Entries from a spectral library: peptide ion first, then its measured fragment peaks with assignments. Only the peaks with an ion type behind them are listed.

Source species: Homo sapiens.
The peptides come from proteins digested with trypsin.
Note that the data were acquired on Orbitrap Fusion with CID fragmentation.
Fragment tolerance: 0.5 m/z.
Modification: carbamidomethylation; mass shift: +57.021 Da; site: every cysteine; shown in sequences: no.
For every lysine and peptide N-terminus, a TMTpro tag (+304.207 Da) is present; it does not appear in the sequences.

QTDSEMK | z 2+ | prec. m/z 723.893
405.3 ... 0.08 "a(1)" | 433.3 ... 0.26 "b(1)" | 451.3 ... 0.28 "y(1)" | 534.2 ... 0.10 "b(2)" | 582.4 ... 0.35 "y(2)" | 583.3 ... 0.12 "y(2)+i" | 632.4 ... 0.06 "b(3)-NH3" | 649.3 ... 0.86 "b(3)" |
650.4 ... 0.21 "b(3)+i" | 715.1 ... 0.98 "precursor-H2O²⁺" | 798.5 ... 1.00 "y(4)" | 799.4 ... 0.21 "y(4)+i" | 865.4 ... 0.27 "b(5)" | 866.5 ... 0.15 "b(5)+i" | 913.4 ... 0.11 "y(5)" | 996.6 ... 0.17 "b(6) or y(6)-H2O" |
1014.5 ... 0.39 "y(6)" | 1015.6 ... 0.14 "y(6)+i"
Conf.: 98%

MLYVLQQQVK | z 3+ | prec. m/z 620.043
403.9 ... 0.04 "y(4)²⁺" | 451.4 ... 0.55 "y(1)" | 452.3 ... 0.08 "y(1)+i" | 462.9 ... 0.11 "b(5)²⁺" | 524.5 ... 0.03 "y(6)²⁺" | 527.0 ... 0.04 "b(6)²⁺" | 549.4 ... 0.03 "b(2)" | 550.4 ... 0.24 "y(2)" |
551.4 ... 0.04 "y(2)+i" | 591.1 ... 0.10 "b(7)²⁺" | 654.8 ... 0.20 "b(8)²⁺" | 678.5 ... 0.08 "y(3)" | 679.5 ... 0.01 "y(3)+i" | 704.7 ... 1.00 "b(9)²⁺" | 806.5 ... 0.02 "y(4)" | 811.6 ... 0.10 "b(4)" |
812.6 ... 0.04 "b(4)+i" | 924.7 ... 0.07 "b(5)" | 925.7 ... 0.04 "b(5)+i" | 1052.6 ... 0.07 "b(6)" | 1053.6 ... 0.04 "b(6)+i" | 1180.8 ... 0.02 "b(7)"
Conf.: 99%

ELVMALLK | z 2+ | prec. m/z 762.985
406.3 ... 0.08 "a(1)" | 434.2 ... 0.54 "b(1)" | 435.2 ... 0.03 "b(1)+i" | 451.3 ... 0.94 "y(1)" | 452.3 ... 0.10 "y(1)+i" | 547.4 ... 0.51 "b(2)" | 548.4 ... 0.04 "b(2)+i" | 564.4 ... 0.72 "y(2)" |
565.4 ... 0.10 "y(2)+i" | 618.4 ... 0.08 "a(3)" | 646.4 ... 1.00 "b(3)" | 647.4 ... 0.19 "b(3)+i" | 677.5 ... 0.44 "y(3)" | 678.5 ... 0.09 "y(3)+i" | 748.6 ... 0.53 "y(4)" | 749.5 ... 0.13 "y(4)+i" |
754.1 ... 0.29 "precursor-H2O²⁺" | 777.5 ... 0.43 "b(4)" | 778.5 ... 0.08 "b(4)+i" | 820.5 ... 0.06 "a(5)" | 848.5 ... 0.72 "b(5)" | 849.5 ... 0.21 "b(5)+i" | 879.6 ... 0.86 "y(5)" | 880.4 ... 0.22 "y(5)+i" |
961.6 ... 0.88 "b(6)" | 962.6 ... 0.22 "b(6)+i" | 978.7 ... 0.51 "y(6)" | 979.6 ... 0.16 "y(6)+i" | 1073.8 ... 0.07 "y(7)-H2O" | 1074.7 ... 0.68 "b(7)" | 1075.8 ... 0.16 "b(7)+i" | 1091.8 ... 0.49 "y(7)" |
1092.7 ... 0.19 "y(7)+i"
Conf.: 99%

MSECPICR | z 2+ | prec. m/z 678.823
318.1 ... 0.14 "y(2)-NH3" | 408.3 ... 0.20 "a(1)" | 436.2 ... 0.55 "b(1)" | 437.3 ... 0.09 "b(1)+i" | 523.3 ... 0.15 "b(2)" | 545.3 ... 0.28 "y(4)" | 652.4 ... 0.98 "b(3)" | 653.3 ... 0.20 "b(3)+i" |
669.7 ... 0.39 "precursor-H2O²⁺" | 705.4 ... 1.00 "y(5)" | 706.3 ... 0.26 "y(5)+i" | 812.4 ... 0.72 "b(4)" | 813.4 ... 0.24 "b(4)+i" | 921.4 ... 0.83 "y(7)" | 922.5 ... 0.30 "y(7)+i" | 1022.6 ... 0.56 "b(6)" |
1023.6 ... 0.20 "b(6)+i" | 1182.6 ... 0.20 "b(7)" | 1183.6 ... 0.18 "b(7)+i"
Conf.: 99%

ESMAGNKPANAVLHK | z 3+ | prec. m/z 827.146
434.2 ... 0.14 "b(1)" | 451.3 ... 0.31 "y(1)" | 452.3 ... 0.06 "y(1)+i" | 521.3 ... 0.05 "b(2)" | 577.4 ... 0.06 "y(8)²⁺" | 588.4 ... 0.49 "y(2)" | 589.3 ... 0.07 "y(2)+i" | 652.3 ... 0.06 "b(3)" |
664.0 ... 0.56 "b(7)²⁺" | 701.5 ... 0.36 "y(3)" | 702.5 ... 0.15 "y(3)+i" | 723.5 ... 0.14 "b(4)" | 724.3 ... 0.07 "b(4)+i" | 748.0 ... 0.14 "b(9)²⁺" | 780.5 ... 0.05 "b(5)" | 793.6 ... 0.13 "y(9)²⁺" |
800.6 ... 0.16 "y(4)" | 801.6 ... 0.06 "y(4)+i" | 805.1 ... 0.37 "b(10)²⁺" | 821.1 ... 0.92 "precursor-H2O³⁺" | 840.5 ... 0.35 "b(11)²⁺" | 850.6 ... 0.04 "y(10)²⁺" | 871.6 ... 0.11 "y(5)" | 872.6 ... 0.05 "y(5)+i" |
879.3 ... 0.19 "y(11)²⁺" | 890.2 ... 0.91 "b(12)²⁺" | 894.4 ... 0.08 "b(6)" | 914.6 ... 0.08 "y(12)²⁺" | 946.7 ... 1.00 "b(13)²⁺" | 980.2 ... 0.07 "y(13)²⁺" | 985.7 ... 0.10 "y(6)" | 1015.0 ... 0.29 "b(14)²⁺ or y(14)-H2O²⁺" |
1023.9 ... 0.42 "y(14)²⁺" | 1153.7 ... 0.91 "y(8)" | 1154.8 ... 0.41 "y(8)+i" | 1326.8 ... 0.11 "b(7)" | 1327.7 ... 0.05 "b(7)+i" | 1892.0 ... 0.04 "b(13)"
Conf.: 99%

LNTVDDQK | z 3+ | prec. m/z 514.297
347.8 ... 0.28 "y(3)²⁺" | 357.8 ... 0.33 "b(4)-H2O²⁺" | 366.8 ... 0.75 "b(4)²⁺" | 405.3 ... 0.66 "y(4)²⁺" | 415.4 ... 0.10 "b(5)-H2O²⁺" | 424.5 ... 0.09 "b(5)²⁺" | 451.3 ... 1.00 "y(1)" | 452.3 ... 0.18 "y(1)+i" |
454.8 ... 0.05 "y(5)²⁺" | 473.0 ... 0.15 "b(6)-H2O²⁺" | 482.2 ... 0.11 "b(6)²⁺" | 505.1 ... 0.09 "y(6)²⁺" | 508.4 ... 0.54 "precursor-H2O³⁺" | 537.0 ... 0.17 "b(7)-H2O²⁺" | 546.0 ... 0.29 "b(7)²⁺" | 579.4 ... 0.13 "y(2)" |
580.3 ... 0.03 "y(2)+i" | 615.4 ... 0.07 "b(3)-H2O" | 633.4 ... 0.27 "b(3)" | 634.4 ... 0.07 "b(3)+i" | 694.4 ... 0.07 "y(3)" | 695.5 ... 0.02 "y(3)+i" | 732.5 ... 0.56 "b(4)" | 733.5 ... 0.18 "b(4)+i" |
791.4 ... 0.12 "y(4)-H2O" | 792.5 ... 0.12 "y(4)-NH3" | 793.5 ... 0.02 "y(4)-NH3+i" | 809.5 ... 0.29 "y(4)" | 810.5 ... 0.10 "y(4)+i" | 847.6 ... 0.15 "b(5)" | 848.6 ... 0.06 "b(5)+i" | 962.5 ... 0.07 "b(6)" |
963.5 ... 0.04 "b(6)+i"
Conf.: 99%